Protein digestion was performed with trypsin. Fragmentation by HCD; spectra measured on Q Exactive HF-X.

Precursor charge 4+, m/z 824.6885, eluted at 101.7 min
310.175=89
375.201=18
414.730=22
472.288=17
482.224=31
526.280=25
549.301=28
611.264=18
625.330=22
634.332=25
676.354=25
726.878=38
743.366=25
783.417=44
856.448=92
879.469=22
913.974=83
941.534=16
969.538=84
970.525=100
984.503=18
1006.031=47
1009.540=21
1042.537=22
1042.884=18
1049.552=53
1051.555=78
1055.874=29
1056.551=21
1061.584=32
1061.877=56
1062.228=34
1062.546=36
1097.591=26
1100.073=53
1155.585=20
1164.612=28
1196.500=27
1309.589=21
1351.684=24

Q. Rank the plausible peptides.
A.
#1 IGTADRELIQTSALNFLTPLRNFIEGDYK (almost certain)

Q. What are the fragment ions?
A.
| m/z | ion |
|---|---|
| 310.175 | y2 |
| 482.224 | y4 |
| 611.264 | y5 |
| 1351.684 | y11 |
| 676.354 | y11(2+) |
| 726.878 | y12(2+) |
| 783.417 | y13(2+) |
| 913.974 | y15(2+) |
| 970.525 | y16(2+) |
| 1006.031 | y17(2+) |
| 1049.552 | y18(2+) |
| 1100.073 | y19(2+) |
| 1042.537 | y27(3+) |
| 743.366 | b7 |
| 856.448 | b8 |
| 969.538 | b9 |
| 1097.591 | b10 |
| 549.301 | b10(2+) |
| 1155.585 | y20-NH3(2+) |
| 634.332 | b12-H2O(2+) |
| 941.534 | a9 |
| 375.201 | int LNF |

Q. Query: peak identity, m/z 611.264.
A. m/z 611.264 is due to y5, that is, the last 5 residues (EGDYK), charge 1+.

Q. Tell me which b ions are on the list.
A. b7, b8, b9 and b10.

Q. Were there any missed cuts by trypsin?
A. Yes: after R6 and R21 (2 in all).